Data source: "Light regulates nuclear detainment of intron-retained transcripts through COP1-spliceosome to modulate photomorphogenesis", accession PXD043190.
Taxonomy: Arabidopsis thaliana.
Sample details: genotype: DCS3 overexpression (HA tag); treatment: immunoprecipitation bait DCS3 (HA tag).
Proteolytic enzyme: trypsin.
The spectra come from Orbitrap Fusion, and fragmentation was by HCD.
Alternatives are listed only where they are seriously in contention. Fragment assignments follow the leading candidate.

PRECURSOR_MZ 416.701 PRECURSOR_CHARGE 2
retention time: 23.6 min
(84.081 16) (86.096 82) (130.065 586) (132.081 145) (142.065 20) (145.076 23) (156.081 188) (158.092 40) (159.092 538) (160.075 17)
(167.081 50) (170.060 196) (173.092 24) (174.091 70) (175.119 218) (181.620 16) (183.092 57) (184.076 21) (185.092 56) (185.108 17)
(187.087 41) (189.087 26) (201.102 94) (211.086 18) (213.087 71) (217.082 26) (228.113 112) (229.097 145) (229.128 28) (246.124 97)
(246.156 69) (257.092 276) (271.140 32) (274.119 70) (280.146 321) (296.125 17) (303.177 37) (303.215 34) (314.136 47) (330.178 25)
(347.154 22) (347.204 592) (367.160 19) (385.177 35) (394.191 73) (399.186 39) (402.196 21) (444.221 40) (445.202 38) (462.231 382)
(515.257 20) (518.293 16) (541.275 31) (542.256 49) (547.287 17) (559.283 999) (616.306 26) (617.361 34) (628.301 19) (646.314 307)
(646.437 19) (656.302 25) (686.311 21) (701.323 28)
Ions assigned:
175.12: y1+ +R
246.16: y2+ +A
347.20: y3+ +T
462.23: y4+ +D
559.28: y5+ +P
280.15: y5++
646.31: y6+ +S
274.12: b2+ +WS
158.09: y1-NH3+
229.13: y2-NH3+
330.18: y3-NH3+
444.22: y4-H2O+
445.20: y4-NH3+
541.28: y5-H2O+
542.26: y5-NH3+
271.14: y5-H2O++
628.30: y6-H2O+
246.12: a2+
167.08: internal SP-H2O
173.09: internal TA
185.09: internal SP
189.09: internal DT-CO
213.09: internal PD
217.08: internal DT
296.13: internal PDT-H2O
314.14: internal PDT
159.09: immonium W
Rank 1: WSPDTAR
Assignment confidence: 99%
Molecular formula: C36H53N11O12
Matched intensity: 62%
Cleavages seen: 6 of 6
Measured neutral mass: 831.387 Da
Cleavage: one end was not made by the enzyme
Stretches of unproven order: none